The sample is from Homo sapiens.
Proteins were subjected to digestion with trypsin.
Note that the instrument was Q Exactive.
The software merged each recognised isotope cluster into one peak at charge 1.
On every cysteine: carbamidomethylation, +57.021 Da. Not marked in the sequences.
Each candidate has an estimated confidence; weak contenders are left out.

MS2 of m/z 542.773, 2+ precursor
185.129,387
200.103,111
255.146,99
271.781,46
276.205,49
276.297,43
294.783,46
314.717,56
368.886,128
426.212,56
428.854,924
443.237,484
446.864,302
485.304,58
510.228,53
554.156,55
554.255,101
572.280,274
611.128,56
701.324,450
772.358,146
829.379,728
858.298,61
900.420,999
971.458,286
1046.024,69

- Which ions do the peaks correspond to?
  443.237 (y5), 572.280 (y6), 701.324 (y7), 772.358 (y8), 829.379 (y9), 900.420 (y10), 971.458 (y11), 185.129 (b2), 255.146 (y2-NH3), 426.212 (y5-NH3), 200.103 (int. AAG)

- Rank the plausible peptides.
  LAAGAEEGGGPR
Certainty: 99%

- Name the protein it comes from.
  Transcriptional regulator protein Pur-beta (PURB, Q96QR8), residues 105 to 116.

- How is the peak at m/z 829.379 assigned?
  The ion y9 gives the peak at m/z 829.379; it corresponds to the last 9 residues (GAEEGGGPR), charge 1+.

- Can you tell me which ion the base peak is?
  The peak at m/z 900.420 is assigned to y10, which represents the last 10 residues (AGAEEGGGPR), charge 1+.

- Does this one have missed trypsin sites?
  Zero.